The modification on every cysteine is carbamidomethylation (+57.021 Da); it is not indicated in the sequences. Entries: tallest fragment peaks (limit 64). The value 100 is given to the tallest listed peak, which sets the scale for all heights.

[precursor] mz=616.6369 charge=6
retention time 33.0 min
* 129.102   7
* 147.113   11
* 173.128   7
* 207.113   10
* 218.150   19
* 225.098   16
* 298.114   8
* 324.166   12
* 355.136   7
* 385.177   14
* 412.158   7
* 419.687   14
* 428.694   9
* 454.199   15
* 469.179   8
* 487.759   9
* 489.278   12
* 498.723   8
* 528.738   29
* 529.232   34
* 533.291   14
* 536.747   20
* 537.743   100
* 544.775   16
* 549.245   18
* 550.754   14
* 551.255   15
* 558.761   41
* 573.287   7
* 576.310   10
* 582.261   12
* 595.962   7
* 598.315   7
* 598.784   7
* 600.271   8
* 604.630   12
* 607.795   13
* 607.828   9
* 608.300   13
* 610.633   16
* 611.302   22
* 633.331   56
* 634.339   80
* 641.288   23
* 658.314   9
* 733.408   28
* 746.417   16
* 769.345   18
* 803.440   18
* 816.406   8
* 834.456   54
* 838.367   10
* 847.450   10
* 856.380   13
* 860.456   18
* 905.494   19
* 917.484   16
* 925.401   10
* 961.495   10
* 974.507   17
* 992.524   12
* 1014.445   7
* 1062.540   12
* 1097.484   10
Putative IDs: unknown
Measured neutral mass: 3693.778 Da

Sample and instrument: Proteins were digested with trypsin. The data come from Q Exactive HF.